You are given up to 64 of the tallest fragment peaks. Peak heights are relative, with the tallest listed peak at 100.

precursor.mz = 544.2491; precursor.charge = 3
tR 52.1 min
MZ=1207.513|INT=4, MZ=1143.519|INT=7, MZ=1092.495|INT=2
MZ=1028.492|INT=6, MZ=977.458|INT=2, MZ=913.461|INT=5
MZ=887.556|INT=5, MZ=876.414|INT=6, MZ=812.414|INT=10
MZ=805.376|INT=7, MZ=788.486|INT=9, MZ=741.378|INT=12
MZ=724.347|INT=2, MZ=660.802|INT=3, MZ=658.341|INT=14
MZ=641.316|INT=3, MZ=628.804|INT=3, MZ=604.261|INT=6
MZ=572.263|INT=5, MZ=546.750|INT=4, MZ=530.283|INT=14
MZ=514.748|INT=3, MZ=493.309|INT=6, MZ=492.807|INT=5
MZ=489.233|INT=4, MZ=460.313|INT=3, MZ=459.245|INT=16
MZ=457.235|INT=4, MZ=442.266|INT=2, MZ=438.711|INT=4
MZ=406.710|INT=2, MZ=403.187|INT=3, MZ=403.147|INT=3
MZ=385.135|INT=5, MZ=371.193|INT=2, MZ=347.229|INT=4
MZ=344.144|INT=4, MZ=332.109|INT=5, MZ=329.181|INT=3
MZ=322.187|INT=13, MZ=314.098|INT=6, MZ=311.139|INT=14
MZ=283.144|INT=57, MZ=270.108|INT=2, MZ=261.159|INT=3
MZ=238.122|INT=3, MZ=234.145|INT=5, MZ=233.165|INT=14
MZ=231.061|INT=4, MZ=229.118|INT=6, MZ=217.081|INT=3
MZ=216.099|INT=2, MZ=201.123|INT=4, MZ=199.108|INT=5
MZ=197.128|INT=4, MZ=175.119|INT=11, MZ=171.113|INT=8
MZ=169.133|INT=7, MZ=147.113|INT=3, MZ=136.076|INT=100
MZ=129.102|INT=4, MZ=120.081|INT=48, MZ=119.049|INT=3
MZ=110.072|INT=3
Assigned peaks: 175.12 (y1 +R) | 322.19 (y2 +F) | 459.25 (y3 +H) | 530.28 (y4 +A) | 658.34 (y5 +Q) | 805.38 (y6 +M[+15.9949]) | 403.19 (y6++) | 876.41 (y7 +A) | 438.71 (y7++) | 977.46 (y8 +T) | 489.23 (y8++) | 1092.50 (y9 +D) | 546.75 (y9++) | 1207.51 (y10 +D) | 604.26 (y10++) | 660.80 (y11++ +I) | 311.14 (b2 +YF) | 641.32 (y5-NH3) | 741.38 (y6-CH4SO) | 371.19 (y6-CH4SO++) | 812.41 (y7-CH4SO) | 406.71 (y7-CH4SO++) | 913.46 (y8-CH4SO) | 457.24 (y8-CH4SO++) | 1028.49 (y9-CH4SO) | 514.75 (y9-CH4SO++) | 1143.52 (y10-CH4SO) | 572.26 (y10-CH4SO++) | 628.80 (y11-CH4SO++) | 283.14 (a2) | 201.12 (int(ID-CO)) | 217.08 (int(DT)) | 229.12 (int(ID)) | 231.06 (int(DD)) | 233.17 (int(FI-CO)) | 261.16 (int(FI)) | 314.10 (int(DDT-H2O)) | 332.11 (int(DDT)) | 344.14 (int(IDD)) | 403.15 (int(DDTA)) | 110.07 (imm. H) | 120.08 (imm. F) | 136.08 (imm. Y)
Candidate sequences:
* YFIDDTAM[+15.9949]QAHFR (very high, 99%)
Mass error: +0.5 ppm
Share of listed intensity explained: 83%
Protein's organism: Drosophila melanogaster
Order not shown by the fragments: Y1-F2

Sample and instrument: Material from Drosophila melanogaster was analysed. The protein sample was treated with trypsin for digestion. Acquired on Q Exactive with HCD.